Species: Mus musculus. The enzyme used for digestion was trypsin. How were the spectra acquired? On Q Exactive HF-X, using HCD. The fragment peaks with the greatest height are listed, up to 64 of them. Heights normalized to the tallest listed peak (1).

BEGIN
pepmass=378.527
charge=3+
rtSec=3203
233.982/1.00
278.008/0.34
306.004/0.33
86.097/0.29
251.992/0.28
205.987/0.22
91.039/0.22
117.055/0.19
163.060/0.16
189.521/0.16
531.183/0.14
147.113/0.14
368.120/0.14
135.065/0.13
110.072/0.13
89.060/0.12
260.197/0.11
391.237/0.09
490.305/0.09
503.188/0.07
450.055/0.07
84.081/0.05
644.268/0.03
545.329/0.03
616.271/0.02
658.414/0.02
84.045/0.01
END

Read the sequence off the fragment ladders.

The neutral mass of the precursor (m/z 378.527, 3+) is 1132.559 Da.

y ladder, read from the C-terminal end, beginning with water plus a proton (19.018):
y1 147.113: +128.095 = K
y2 260.197: +113.084 = L/I
y3 391.237: +131.040 = M
y4 490.305: +99.068 = V
Between the last y ion and the whole peptide (MH+): 643.26 = residues not identified by this step

b ions read from the N-terminal end; the starting point is a proton (1.007):
b(n) 368.120: +367.113 = residues not identified by this step
b(n) 531.183: +163.063 = Y
b(n) 644.268: +113.085 = L/I

Reading, N- to C-terminus: [367.113 Da]YLVMLK (unresolved stretches are given as masses). Leu and Ile weigh the same, so both are written L.

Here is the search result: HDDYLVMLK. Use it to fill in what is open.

367.113 = HDD (calculated 367.113)
Its calculated mass is 1132.559 Da, and the precursor gives 1132.559.

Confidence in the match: almost certain, 99%
Peak labels: 147.11 -> y1, 260.20 -> y2, 391.24 -> y3, 490.31 -> y4, 368.12 -> b3, 531.18 -> b4, 644.27 -> b5, 503.19 -> a4, 616.27 -> a5, 84.08 -> imm. K-NH3, 86.10 -> imm. L/I, 110.07 -> imm. H